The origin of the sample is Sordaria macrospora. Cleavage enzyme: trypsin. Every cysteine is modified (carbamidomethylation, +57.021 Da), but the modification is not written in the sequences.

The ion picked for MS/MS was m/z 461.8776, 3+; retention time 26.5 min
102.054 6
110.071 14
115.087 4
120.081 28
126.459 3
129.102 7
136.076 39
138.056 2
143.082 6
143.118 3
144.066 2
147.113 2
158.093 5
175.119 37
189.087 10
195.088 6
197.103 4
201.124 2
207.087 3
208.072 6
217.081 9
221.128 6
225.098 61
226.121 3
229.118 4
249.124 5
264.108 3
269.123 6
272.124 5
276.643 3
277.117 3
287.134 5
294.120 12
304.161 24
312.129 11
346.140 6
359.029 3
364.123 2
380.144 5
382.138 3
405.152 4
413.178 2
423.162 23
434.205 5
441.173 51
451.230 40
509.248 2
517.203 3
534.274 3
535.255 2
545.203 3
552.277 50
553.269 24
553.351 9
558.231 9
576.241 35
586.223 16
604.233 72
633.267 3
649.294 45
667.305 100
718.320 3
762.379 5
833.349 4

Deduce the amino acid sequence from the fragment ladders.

Neutral precursor mass: 1382.611 Da, from m/z 461.8776 at charge 3+.

y ladder as read from the C-terminus, with water plus a proton (19.018) as the base:
y1 175.119: +156.101 = R
y2 304.161: +129.042 = E
y3 451.230: +147.069 = F
y4 552.277: +101.047 = T
y5 667.305: +115.028 = D
What remains between the final y ion and the whole peptide (MH+)? 716.31 = an unread stretch

From the N-terminus, the b series, with one proton (1.007) as its origin:
b2 225.098: +224.091 = a gap consistent with H + S
b3 312.129: +87.031 = S
b4 441.173: +129.044 = E
b5 604.233: +163.060 = Y

Across the two ladders, b 604.233 to the complement of y 667.305: 113.09 = L/I

Sequence with mass gaps: <gap 224.091>SEYLDTFER. L stands for leucine or isoleucine, which have the same mass.

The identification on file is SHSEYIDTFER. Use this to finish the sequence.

224.091 Da is SH, whose residues add up to 224.091.
The whole peptide comes to 1382.610 Da, against 1382.611 measured.

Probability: 99%
Peaks accounted for: imm(E) (102.054), imm(H) (110.071), imm(F) (120.081), imm(Y) (136.076), y(1)-NH3 (158.093), y(1) (175.119), internal SE-CO (189.087), a(2) (197.103), internal ID-CO (201.124), b(2)-H2O (207.087), internal SE (217.081), internal TF-CO (221.128), b(2) (225.098), y(3) 2+ (226.121), internal ID (229.118), internal TF (249.124), y(4) 2+ (276.643), internal FE (277.117), y(2)-NH3 (287.134), b(3)-H2O (294.120), y(2) (304.161), b(3) (312.129), internal SEY (380.144), a(4) (413.178), b(4)-H2O (423.162), y(3)-NH3 (434.205), b(4) (441.173), y(3) (451.230), internal HSEY (517.203), y(4)-H2O (534.274), y(4)-NH3 (535.255), y(4) (552.277), a(5) (576.241), b(5)-H2O (586.223), b(5) (604.233), y(5)-H2O (649.294), y(5) (667.305), y(6)-H2O (762.379)